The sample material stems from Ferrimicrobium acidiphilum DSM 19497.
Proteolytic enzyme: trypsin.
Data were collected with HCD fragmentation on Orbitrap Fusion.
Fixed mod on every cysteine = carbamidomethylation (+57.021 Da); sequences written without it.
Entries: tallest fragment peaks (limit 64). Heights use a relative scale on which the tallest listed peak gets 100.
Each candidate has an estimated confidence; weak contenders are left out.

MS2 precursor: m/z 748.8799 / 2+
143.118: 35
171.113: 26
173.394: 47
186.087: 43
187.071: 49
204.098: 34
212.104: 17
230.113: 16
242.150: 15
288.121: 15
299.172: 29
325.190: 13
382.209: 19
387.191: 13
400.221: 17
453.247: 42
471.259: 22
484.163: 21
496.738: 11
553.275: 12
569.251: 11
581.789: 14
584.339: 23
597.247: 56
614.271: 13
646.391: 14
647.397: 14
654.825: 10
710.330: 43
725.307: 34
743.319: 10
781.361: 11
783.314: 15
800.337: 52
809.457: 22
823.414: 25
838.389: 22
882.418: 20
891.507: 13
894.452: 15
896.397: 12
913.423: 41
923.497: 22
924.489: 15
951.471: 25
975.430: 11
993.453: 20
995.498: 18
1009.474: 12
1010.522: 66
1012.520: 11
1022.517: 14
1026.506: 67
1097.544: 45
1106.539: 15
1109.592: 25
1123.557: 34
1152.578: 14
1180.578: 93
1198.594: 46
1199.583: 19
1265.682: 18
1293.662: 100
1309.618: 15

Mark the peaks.
- a2+, 143.118
- b2+, 171.113
- y2-H2O+, 186.087
- y2-NH3+, 187.071
- y2+, 204.098
- QT-H2O internal, 212.104
- QT internal, 230.113
- LQ internal, 242.150
- b3+, 299.172
- b4-H2O+, 382.209
- b4+, 400.221
- b5-H2O+, 453.247
- b5+, 471.259
- GHCE internal, 484.163
- b11-H2O++, 581.789
- b6+, 584.339
- y12-H2O++, 654.825
- y6-H2O+, 725.307
- y6+, 743.319
- y7-NH3+, 783.314
- y7+, 800.337
- b9+, 891.507
- y8-NH3+, 896.397
- y8+, 913.423
- y9-NH3+, 1009.474
- y9+, 1026.506
- y10+, 1097.544
- a11+, 1152.578
- b11+, 1180.578
- y11+, 1198.594
- b12+, 1293.662
- y12-NH3+, 1309.618

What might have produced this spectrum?
* AVQTALIGHCELQG	very strong

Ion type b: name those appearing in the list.
b2, b3, b4, b5, b6, b9, b11 and b12.